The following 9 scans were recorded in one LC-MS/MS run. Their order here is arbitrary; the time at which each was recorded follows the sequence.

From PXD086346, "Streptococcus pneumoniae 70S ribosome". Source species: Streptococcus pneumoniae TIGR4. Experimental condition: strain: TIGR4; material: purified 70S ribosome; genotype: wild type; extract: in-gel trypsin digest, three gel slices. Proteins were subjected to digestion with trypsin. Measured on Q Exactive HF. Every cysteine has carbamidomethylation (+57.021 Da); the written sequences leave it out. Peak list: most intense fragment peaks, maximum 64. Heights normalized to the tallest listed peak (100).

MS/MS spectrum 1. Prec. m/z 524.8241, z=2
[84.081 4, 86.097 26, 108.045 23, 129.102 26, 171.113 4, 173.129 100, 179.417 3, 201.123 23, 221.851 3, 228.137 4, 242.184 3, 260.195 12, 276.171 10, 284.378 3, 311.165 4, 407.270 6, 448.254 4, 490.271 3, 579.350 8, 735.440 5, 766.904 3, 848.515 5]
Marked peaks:
y2 260.195
y3 407.270
y5 579.350
y7 735.440
y8 848.515
b2 201.123
a2 173.129
LG internal 171.113
FK internal 276.171
ATFK internal 448.254
imm. K-NH3 84.081
imm. L/I 86.097
Proposed sequence: SILGVATFKL
Probability correct: 99%
Eluted at 80.7 min

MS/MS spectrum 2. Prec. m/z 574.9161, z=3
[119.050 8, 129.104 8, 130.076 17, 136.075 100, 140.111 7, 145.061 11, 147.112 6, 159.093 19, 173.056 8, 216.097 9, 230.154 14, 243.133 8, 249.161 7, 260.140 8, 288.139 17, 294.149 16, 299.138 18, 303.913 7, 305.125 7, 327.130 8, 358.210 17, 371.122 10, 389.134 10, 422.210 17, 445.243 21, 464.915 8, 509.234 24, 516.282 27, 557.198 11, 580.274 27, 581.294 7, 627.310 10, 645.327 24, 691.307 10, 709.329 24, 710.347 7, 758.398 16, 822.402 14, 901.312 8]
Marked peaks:
y1 147.112
y2 294.149
y4 422.210
y5 509.234
y6 580.274
y7 709.329
y8 822.402
b2 173.056
b4 389.134
y1-H2O 129.104
y4-CH4SO 358.210
y5-CH4SO 445.243
y6-CH4SO 516.282
y7-H2O 691.307
b4-H2O 371.122
b5-H2O 557.198
a2 145.061
ASG internal 216.097
LE internal 243.133
imm. Y 136.075
imm. W 159.093
Proposed sequence: DGDTWYYLEASGAM[Oxidation]K
Probability correct: 99%
Eluted at 64.4 min

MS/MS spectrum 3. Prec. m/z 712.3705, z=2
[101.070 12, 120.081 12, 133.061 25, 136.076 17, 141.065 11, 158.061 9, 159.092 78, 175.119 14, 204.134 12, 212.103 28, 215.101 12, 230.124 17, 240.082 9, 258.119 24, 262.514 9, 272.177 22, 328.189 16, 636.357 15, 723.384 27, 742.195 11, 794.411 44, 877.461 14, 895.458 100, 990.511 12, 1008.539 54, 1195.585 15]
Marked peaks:
y1 175.119
y5 636.357
y6 723.384
y7 794.411
y8 895.458
y9 1008.539
y8-H2O 877.461
b2-H2O 141.065
b3-H2O 212.103
imm. F 120.081
imm. W 159.092
Proposed sequence: GTAWLTASNFISR
Probability correct: 99%
Eluted at 74.2 min

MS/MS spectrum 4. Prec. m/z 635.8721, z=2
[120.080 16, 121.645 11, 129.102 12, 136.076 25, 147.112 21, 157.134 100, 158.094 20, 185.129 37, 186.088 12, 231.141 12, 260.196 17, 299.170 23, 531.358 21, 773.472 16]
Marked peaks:
y1 147.112
y2 260.196
y5 531.358
y7 773.472
b2 185.129
b3 299.170
y1-H2O 129.102
a2 157.134
NA-CO internal 158.094
NA internal 186.088
Proposed sequence: AINAQEISALIK
Probability correct: 99%
Eluted at 72.4 min

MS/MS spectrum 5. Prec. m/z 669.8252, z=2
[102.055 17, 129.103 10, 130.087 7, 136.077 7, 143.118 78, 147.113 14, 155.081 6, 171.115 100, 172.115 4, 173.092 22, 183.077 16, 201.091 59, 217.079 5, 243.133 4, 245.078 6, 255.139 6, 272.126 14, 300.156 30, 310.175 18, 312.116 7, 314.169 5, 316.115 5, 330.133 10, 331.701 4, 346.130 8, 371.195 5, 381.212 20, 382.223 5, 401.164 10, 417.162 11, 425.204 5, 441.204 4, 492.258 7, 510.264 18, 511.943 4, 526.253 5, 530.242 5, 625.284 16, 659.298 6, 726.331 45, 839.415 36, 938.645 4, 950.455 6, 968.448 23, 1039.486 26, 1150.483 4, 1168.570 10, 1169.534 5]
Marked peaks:
y1 147.113
y2 310.175
y3 381.212
y4 510.264
y5 625.284
y6 726.331
y7 839.415
y8 968.448
y9 1039.486
b2 171.115
b3 300.156
b4 371.195
y1-H2O 129.103
y1-NH3 130.087
y8-H2O 950.455
a2 143.118
EL internal 243.133
DE internal 245.078
AEA internal 272.126
AEL internal 314.169
DEA internal 316.115
EAE internal 330.133
AEAE internal 401.164
TDEA internal 417.162
imm. E 102.055
imm. Y 136.077
Proposed sequence: VAEAELTDEAYK
Probability correct: 99%
Eluted at 44.8 min

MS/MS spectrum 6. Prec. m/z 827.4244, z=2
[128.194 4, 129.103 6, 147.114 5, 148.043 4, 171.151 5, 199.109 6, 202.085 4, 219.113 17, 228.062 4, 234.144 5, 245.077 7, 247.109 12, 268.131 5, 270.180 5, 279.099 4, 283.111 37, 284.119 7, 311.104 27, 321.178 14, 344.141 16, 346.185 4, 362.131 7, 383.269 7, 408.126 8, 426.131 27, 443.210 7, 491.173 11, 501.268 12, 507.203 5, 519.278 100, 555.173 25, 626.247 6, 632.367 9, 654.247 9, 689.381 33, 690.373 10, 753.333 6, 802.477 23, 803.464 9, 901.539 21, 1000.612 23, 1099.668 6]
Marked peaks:
y1 147.114
y2 234.144
y3 321.178
y5 519.278
y6 632.367
y7 689.381
y8 802.477
y9 901.539
y10 1000.612
y11 1099.668
b2 311.104
b3 426.131
b4 555.173
b5 654.247
y1-H2O 129.103
y5-H2O 501.268
b2-CH4SO 247.109
b3-H2O 408.126
a2 283.111
a5 626.247
PT internal 199.109
DE internal 245.077
VLG internal 270.180
YD internal 279.099
VLGL internal 383.269
Proposed sequence: M[Oxidation]YDEVVVLGLPTSSK
Probability correct: 99%
Eluted at 69.0 min

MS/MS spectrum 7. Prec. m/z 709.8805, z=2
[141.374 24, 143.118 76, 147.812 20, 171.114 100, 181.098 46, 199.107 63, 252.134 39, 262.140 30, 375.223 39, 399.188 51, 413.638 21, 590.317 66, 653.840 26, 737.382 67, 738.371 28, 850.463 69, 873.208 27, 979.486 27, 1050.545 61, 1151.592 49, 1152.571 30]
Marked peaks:
y2 262.140
y3 375.223
y5 590.317
y6 737.382
y7 850.463
y9 1050.545
y10 1151.592
b2 171.114
a2 143.118
PT-H2O internal 181.098
PT internal 199.107
PTAE internal 399.188
Proposed sequence: GLPTAELFSQLDK
Probability correct: 99%
Eluted at 78.6 min

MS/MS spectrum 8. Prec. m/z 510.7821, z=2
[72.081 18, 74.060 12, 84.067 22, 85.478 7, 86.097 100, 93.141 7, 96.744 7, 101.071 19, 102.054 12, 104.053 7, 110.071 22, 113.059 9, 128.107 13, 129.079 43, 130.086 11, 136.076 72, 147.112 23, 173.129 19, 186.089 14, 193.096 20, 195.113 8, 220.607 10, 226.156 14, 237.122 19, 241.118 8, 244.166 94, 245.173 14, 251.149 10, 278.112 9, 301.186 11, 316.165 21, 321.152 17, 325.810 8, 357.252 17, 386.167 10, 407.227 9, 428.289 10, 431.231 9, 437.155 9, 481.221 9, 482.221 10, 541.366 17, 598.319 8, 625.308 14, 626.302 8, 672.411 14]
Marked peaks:
y1 147.112
y2 244.166
y3 357.252
y4 428.289
y5 541.366
y6 672.411
b3 186.089
y1-NH3 130.086
y2-H2O 226.156
a2 101.071
GGY internal 278.112
imm. L/I 86.097
imm. M 104.053
imm. Y 136.076
Proposed sequence: AGGYMIALPK
Probability correct: 99%
Eluted at 62.6 min

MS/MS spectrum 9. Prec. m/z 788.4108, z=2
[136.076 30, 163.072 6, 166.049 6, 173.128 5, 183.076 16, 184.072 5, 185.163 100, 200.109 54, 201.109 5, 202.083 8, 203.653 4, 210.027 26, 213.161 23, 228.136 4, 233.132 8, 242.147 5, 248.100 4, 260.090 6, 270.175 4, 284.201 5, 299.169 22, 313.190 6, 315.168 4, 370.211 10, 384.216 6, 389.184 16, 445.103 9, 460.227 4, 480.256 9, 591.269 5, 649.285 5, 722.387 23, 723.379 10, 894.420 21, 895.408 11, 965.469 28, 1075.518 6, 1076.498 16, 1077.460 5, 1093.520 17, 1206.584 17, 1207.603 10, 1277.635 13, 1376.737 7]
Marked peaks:
y4 480.256
y6 722.387
y8 894.420
y9 965.469
y10 1093.520
y12 1277.635
y13 1376.737
b3 299.169
b4 370.211
y10-H2O 1075.518
y10-NH3 1076.498
b2-NH3 183.076
Proposed sequence: AQVALQAGDLETFGR
Probability correct: 99%
Eluted at 65.2 min